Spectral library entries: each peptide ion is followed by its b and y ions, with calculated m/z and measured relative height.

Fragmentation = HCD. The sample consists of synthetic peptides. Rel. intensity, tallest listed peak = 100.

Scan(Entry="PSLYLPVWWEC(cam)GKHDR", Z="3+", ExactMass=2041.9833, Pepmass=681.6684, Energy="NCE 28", msms=[(175.119, 11.0, "y1+"), (185.092, 23.0, "b2+"), (278.154, 2.0, "y4++"), (290.146, 3.0, "y2+"), (298.176, 17.0, "b3+"), (386.680, 3.0, "y6++"), (427.205, 10.0, "y3+"), (451.201, 1.0, "y7++"), (461.239, 16.0, "b4+"), (544.241, 6.0, "y8++"), (555.300, 1.0, "y4+"), (574.324, 11.0, "b5+"), (612.321, 6.0, "y5+"), (637.280, 20.0, "y9++"), (671.376, 1.0, "b6+"), (686.814, 4.0, "y10++"), (735.341, 100.0, "y11++"), (770.445, 5.0, "b7+"), (772.352, 10.0, "y6+"), (791.883, 30.0, "y12++"), (873.414, 25.0, "y13++"), (901.394, 15.0, "y7+"), (929.956, 17.0, "y14++"), (956.524, 3.0, "b8+"), (973.473, 21.0, "y15++"), (1087.474, 15.0, "y8+"), (1273.553, 11.0, "y9+"), (1372.621, 2.0, "y10+"), (1469.674, 11.0, "y11+")])

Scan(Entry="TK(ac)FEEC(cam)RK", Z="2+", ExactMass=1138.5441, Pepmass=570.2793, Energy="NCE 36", msms=[(147.113, 1.0, "y1+"), (272.160, 35.0, "b2+"), (303.214, 3.0, "y2+"), (419.229, 7.0, "b3+"), (434.703, 5.0, "y6++"), (463.245, 17.0, "y3+"), (519.755, 16.0, "y7++"), (548.271, 1.0, "b4+"), (592.287, 17.0, "y4+"), (721.330, 32.0, "y5+"), (868.398, 100.0, "y6+"), (1038.504, 4.0, "y7+")])

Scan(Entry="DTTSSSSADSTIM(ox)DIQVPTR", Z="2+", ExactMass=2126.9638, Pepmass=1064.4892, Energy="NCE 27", msms=[(175.119, 4.0, "y1+"), (373.219, 100.0, "y3+"), (472.288, 20.0, "y4+"), (579.226, 3.0, "b6+"), (600.346, 18.0, "y5+"), (666.258, 3.0, "b7+"), (713.430, 6.0, "y6+"), (737.295, 4.0, "b8+"), (828.457, 9.0, "y7+"), (852.322, 3.0, "b9+"), (975.493, 22.0, "y8+"), (1088.577, 12.0, "y9+"), (1189.625, 10.0, "y10+"), (1276.657, 14.0, "y11+"), (1391.683, 19.0, "y12+"), (1462.721, 9.0, "y13+"), (1528.632, 4.0, "b15+"), (1549.753, 8.0, "y14+"), (1636.785, 8.0, "y15+"), (1656.691, 4.0, "b16+"), (1723.817, 3.0, "y16+"), (1755.759, 7.0, "b17+")])

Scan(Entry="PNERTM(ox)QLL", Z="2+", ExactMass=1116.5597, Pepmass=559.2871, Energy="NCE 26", msms=[(132.102, 4.0, "y1+"), (212.103, 7.0, "b2+"), (245.186, 11.0, "y2+"), (341.146, 4.0, "b3+"), (373.169, 4.0, "b6++"), (373.245, 2.0, "y3+"), (437.198, 100.0, "b7++"), (493.740, 76.0, "b8++"), (497.247, 4.0, "b4+"), (598.294, 3.0, "b5+"), (745.330, 12.0, "b6+"), (777.429, 3.0, "y6+"), (873.388, 27.0, "b7+"), (906.471, 8.0, "y7+"), (986.472, 7.0, "b8+"), (1020.514, 14.0, "y8+")])

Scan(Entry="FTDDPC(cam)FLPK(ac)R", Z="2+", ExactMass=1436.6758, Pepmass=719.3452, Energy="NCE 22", msms=[(175.119, 8.0, "y1+"), (249.123, 19.0, "b2+"), (345.224, 2.0, "y2+"), (364.150, 7.0, "b3+"), (442.277, 100.0, "y3+"), (479.177, 52.0, "b4+"), (480.260, 68.0, "y7++"), (537.774, 9.0, "y8++"), (555.361, 27.0, "y4+"), (576.230, 3.0, "b5+"), (595.287, 6.0, "y9++"), (645.811, 8.0, "y10++"), (702.430, 12.0, "y5+"), (736.261, 6.0, "b6+"), (862.460, 8.0, "y6+"), (883.329, 13.0, "b7+"), (959.513, 65.0, "y7+"), (996.413, 42.0, "b8+"), (1074.540, 8.0, "y8+"), (1189.567, 16.0, "y9+"), (1263.571, 4.0, "b10+"), (1290.615, 1.0, "y10+")])

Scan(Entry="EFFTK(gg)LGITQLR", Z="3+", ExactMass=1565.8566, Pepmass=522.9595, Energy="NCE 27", msms=[(175.119, 6.0, "y1+"), (259.158, 10.0, "y4++"), (277.118, 10.0, "b2+"), (288.203, 11.0, "y2+"), (315.700, 4.0, "y5++"), (400.753, 2.0, "y7++"), (416.262, 17.0, "y3+"), (424.187, 3.0, "b3+"), (517.309, 96.0, "y4+"), (521.822, 10.0, "y8++"), (525.234, 2.0, "b4+"), (572.346, 17.0, "y9++"), (630.393, 27.0, "y5+"), (645.880, 18.0, "y10++"), (687.415, 100.0, "y6+"), (767.372, 3.0, "b5+"), (800.499, 24.0, "y7+"), (937.478, 4.0, "b7+"), (1042.637, 2.0, "y8+")])

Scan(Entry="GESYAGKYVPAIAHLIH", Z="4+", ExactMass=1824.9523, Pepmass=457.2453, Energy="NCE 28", msms=[(156.077, 45.0, "y1+"), (187.071, 39.0, "b2+"), (235.147, 7.0, "y6+++"), (260.156, 9.0, "y4++"), (269.161, 11.0, "y2+"), (274.103, 3.0, "b3+"), (291.176, 15.0, "y8+++"), (295.674, 13.0, "y5++"), (352.216, 9.0, "y6++"), (382.245, 10.0, "y3+"), (387.735, 6.0, "y7++"), (421.252, 2.0, "y11+++"), (436.261, 100.0, "y8++"), (440.259, 6.0, "y12+++"), (463.938, 21.0, "y13+++"), (485.795, 5.0, "y9++"), (518.293, 15.0, "y14+++"), (519.304, 30.0, "y4+"), (547.303, 62.0, "y15+++"), (567.327, 3.0, "y10++"), (590.341, 28.0, "y5+"), (631.374, 1.0, "y11++"), (659.885, 5.0, "y12++"), (693.320, 3.0, "b7+"), (695.404, 10.0, "y13++"), (703.425, 14.0, "y6+"), (774.462, 7.0, "y7+"), (856.384, 10.0, "b8+"), (871.515, 19.0, "y8+"), (970.583, 2.0, "y9+"), (1133.647, 1.0, "y10+")])

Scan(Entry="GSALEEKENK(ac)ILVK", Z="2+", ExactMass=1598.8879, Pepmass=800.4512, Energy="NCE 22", msms=[(147.113, 64.0, "y1+"), (216.098, 8.0, "b3+"), (246.181, 67.0, "y2+"), (329.182, 13.0, "b4+"), (359.265, 69.0, "y3+"), (458.225, 16.0, "b5+"), (472.349, 26.0, "y4+"), (564.780, 57.0, "b10++"), (587.267, 32.0, "b6+"), (621.322, 79.0, "b11++"), (636.364, 31.0, "y10++"), (642.455, 9.0, "y5+"), (677.864, 100.0, "b12++"), (692.906, 29.0, "y11++"), (715.362, 27.0, "b7+"), (727.398, 57.0, "b13++"), (728.424, 42.0, "y12++"), (756.498, 31.0, "y6+"), (771.940, 13.0, "y13++"), (844.405, 17.0, "b8+"), (885.540, 58.0, "y7+"), (1013.635, 54.0, "y8+"), (1128.553, 32.0, "b10+"), (1142.678, 68.0, "y9+"), (1241.637, 57.0, "b11+"), (1271.721, 41.0, "y10+"), (1354.721, 75.0, "b12+"), (1453.790, 63.0, "b13+")])

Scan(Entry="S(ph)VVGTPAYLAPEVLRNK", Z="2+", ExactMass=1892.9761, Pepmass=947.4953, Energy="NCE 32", msms=[(261.156, 3.0, "y2+"), (267.074, 8.0, "b2+"), (366.142, 13.0, "b3+"), (417.257, 9.0, "y3+"), (423.164, 4.0, "b4+"), (524.212, 3.0, "b5+"), (530.341, 5.0, "y4+"), (601.848, 4.0, "y10++"), (629.409, 6.0, "y5+"), (637.367, 2.0, "y11++"), (685.893, 61.0, "y12++"), (736.417, 9.0, "y13++"), (758.452, 1.0, "y6+"), (764.928, 14.0, "y14++"), (814.462, 11.0, "y15++"), (855.505, 89.0, "y7+"), (863.996, 2.0, "y16++"), (926.542, 58.0, "y8+"), (1039.626, 37.0, "y9+"), (1202.689, 23.0, "y10+"), (1273.726, 11.0, "y11+"), (1370.779, 100.0, "y12+"), (1471.827, 3.0, "y13+"), (1528.848, 15.0, "y14+")])

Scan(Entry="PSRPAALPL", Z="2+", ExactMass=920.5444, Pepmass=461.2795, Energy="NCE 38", msms=[(229.155, 100.0, "y2+"), (255.145, 2.0, "b5++"), (290.664, 3.0, "b6++"), (341.193, 18.0, "b3+"), (342.239, 2.0, "y3+"), (438.246, 2.0, "b4+"), (509.283, 5.0, "b5+"), (580.320, 46.0, "b6+"), (693.404, 29.0, "b7+")])

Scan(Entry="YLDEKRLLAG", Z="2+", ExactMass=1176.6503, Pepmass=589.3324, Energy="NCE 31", msms=[(147.076, 6.0, "y2+"), (260.160, 4.0, "y3+"), (277.155, 31.0, "b2+"), (392.182, 16.0, "b3+"), (393.745, 15.0, "y7++"), (403.214, 3.0, "b6++"), (451.259, 43.0, "y8++"), (459.756, 4.0, "b7++"), (507.801, 42.0, "y9++"), (516.298, 24.0, "b8++"), (521.224, 3.0, "b4+"), (529.346, 14.0, "y5+"), (551.816, 17.0, "b9++"), (657.441, 20.0, "y6+"), (786.483, 27.0, "y7+"), (805.420, 4.0, "b6+"), (901.510, 100.0, "y8+"), (918.504, 6.0, "b7+"), (1014.594, 11.0, "y9+"), (1031.588, 4.0, "b8+")])

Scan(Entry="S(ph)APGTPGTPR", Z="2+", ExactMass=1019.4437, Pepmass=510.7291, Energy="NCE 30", msms=[(175.119, 3.0, "y1+"), (239.043, 1.0, "b2+"), (264.150, 3.0, "y5++"), (272.172, 5.0, "y2+"), (314.674, 2.0, "y6++"), (373.219, 1.0, "y3+"), (391.711, 100.0, "y8++"), (427.230, 2.0, "y9++"), (430.241, 3.0, "y4+"), (527.294, 66.0, "y5+"), (628.341, 8.0, "y6+"), (685.363, 32.0, "y7+"), (782.416, 20.0, "y8+")])